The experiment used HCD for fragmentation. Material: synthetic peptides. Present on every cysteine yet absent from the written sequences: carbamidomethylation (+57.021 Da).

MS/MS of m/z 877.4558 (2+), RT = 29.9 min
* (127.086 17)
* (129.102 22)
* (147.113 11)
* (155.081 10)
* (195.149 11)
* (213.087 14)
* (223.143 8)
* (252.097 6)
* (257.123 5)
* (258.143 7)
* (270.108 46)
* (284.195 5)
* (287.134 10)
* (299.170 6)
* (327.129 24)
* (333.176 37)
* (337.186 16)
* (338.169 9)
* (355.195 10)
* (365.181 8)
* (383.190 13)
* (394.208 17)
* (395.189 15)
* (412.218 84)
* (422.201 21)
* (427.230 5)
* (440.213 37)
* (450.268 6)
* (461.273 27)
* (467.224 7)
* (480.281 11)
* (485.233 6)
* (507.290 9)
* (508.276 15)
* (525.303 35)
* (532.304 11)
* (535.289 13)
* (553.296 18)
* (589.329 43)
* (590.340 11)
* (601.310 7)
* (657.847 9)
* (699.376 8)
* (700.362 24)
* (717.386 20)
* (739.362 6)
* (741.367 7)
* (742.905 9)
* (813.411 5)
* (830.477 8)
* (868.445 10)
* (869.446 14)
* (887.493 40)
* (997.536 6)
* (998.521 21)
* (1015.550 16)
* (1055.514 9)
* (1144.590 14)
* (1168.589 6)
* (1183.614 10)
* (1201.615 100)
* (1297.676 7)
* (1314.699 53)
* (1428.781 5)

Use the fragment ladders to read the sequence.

The precursor at m/z 877.4558 with charge 2+ has a neutral mass of 1752.897 Da.

From a start of water plus a proton (19.018), the y ions read from the C-terminal end:
y1 147.113: +128.095 = K
y? 333.176: +186.063 = perhaps W, or A + D, or E + G (order unknown)
y? 461.273: +128.097 = K
y? 532.304: +71.031 = A
y? 589.329: +57.025 = G
y? 717.386: +128.057 = Q
y? 830.477: +113.091 = L/I
y? 887.493: +57.016 = G
y? 1015.550: +128.057 = Q
y? 1144.590: +129.040 = E
y? 1201.615: +57.025 = G
y? 1314.699: +113.084 = L/I
How far from the last y ion to MH+? 439.21 = unidentified residues

Here is the b series, read from the N-terminus and starting from a proton (1.007):
b2 155.081: +154.074 = perhaps G + P (order unknown)
b3 270.108: +115.027 = D
b4 327.129: +57.021 = G
b5 440.213: +113.084 = L/I
b6 553.296: +113.083 = L/I
b? 739.362: +186.066 = perhaps W, or A + D, or E + G (order unknown)

Partial sequence: [154.074]DGLLGEQGLQGAK[186.063]K. Mass does not tell L from I, so L stands for either.

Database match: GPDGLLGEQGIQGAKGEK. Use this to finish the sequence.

154.074 Da is GP, whose residues add up to 154.074.
186.063 Da is GE, whose residues add up to 186.064.
Total: 1752.901 Da calculated, 1752.897 Da from the precursor.

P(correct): 99%
Interpreted peaks: 127.086 is a2 | 129.102 is y1-H2O | 147.113 is y1 | 155.081 is b2 | 213.087 is int PD | 252.097 is b3-H2O | 257.123 is int QGA | 258.143 is y2-H2O | 270.108 is b3 | 284.195 is int GLL | 299.170 is int QGI | 327.129 is b4 | 333.176 is y3 | 383.190 is int PDGL | 412.218 is a5 | 422.201 is b5-H2O | 427.230 is int QGIQ | 440.213 is b5 | 461.273 is y4 | 508.276 is y10++ | 525.303 is a6 | 532.304 is y5 | 535.289 is b6-H2O | 553.296 is b6 | 589.329 is y6 | 601.310 is y12++ | 657.847 is y13++ | 699.376 is y7-H2O | 700.362 is y7-NH3 | 717.386 is y7 | 739.362 is b8 | 742.905 is y15++ | 830.477 is y8 | 868.445 is parent-H2O++ | 887.493 is y9 | 997.536 is y10-H2O | 998.521 is y10-NH3 | 1015.550 is y10 | 1144.590 is y11 | 1183.614 is y12-H2O | 1201.615 is y12 | 1297.676 is y13-NH3 | 1314.699 is y13